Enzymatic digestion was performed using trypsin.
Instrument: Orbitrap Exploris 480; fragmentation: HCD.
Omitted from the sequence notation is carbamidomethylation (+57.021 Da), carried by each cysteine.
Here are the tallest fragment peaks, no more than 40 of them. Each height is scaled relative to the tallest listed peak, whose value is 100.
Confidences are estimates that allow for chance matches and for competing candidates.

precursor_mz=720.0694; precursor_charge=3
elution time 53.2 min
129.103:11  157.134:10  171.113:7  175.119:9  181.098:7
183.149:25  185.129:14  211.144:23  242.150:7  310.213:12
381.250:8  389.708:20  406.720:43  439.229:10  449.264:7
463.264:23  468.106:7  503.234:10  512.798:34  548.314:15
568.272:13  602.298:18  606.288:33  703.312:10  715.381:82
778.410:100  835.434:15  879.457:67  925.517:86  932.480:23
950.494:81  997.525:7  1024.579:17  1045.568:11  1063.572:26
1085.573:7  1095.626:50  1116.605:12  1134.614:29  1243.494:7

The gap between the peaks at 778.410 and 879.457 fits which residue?
It works out to 101.047, which fits threonine (T) (residue mass 101.048).

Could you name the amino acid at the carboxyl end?
Residue: arginine (R).

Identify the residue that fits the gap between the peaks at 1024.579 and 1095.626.
The two peaks differ by 71.047; this matches alanine (A), residue mass 71.037.

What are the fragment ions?
157.134 -> AI-CO internal, 171.113 -> VA internal, 175.119 -> y1, 183.149 -> LP-CO internal, 185.129 -> AI internal, 211.144 -> LP internal, 310.213 -> VLP internal, 381.250 -> PLVA internal, 389.708 -> y6^2+, 406.720 -> b7^2+, 439.229 -> y3, 463.264 -> b8^2+, 503.234 -> b4, 512.798 -> b9^2+, 548.314 -> b10^2+, 568.272 -> y4, 602.298 -> b5, 715.381 -> b6, 778.410 -> y6, 879.457 -> y7, 925.517 -> b8, 932.480 -> y8-H2O, 950.494 -> y8, 1024.579 -> b9, 1045.568 -> y9-H2O, 1063.572 -> y9, 1095.626 -> b10, 1116.605 -> y10-H2O, 1134.614 -> y10

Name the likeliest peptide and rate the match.
1. KCDVVLPLVAIATPIEYTR (confidence 99%)

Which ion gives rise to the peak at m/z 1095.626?
The peak at m/z 1095.626 comes from b10, that is, the first 10 residues (KCDVVLPLVA), charge 1+.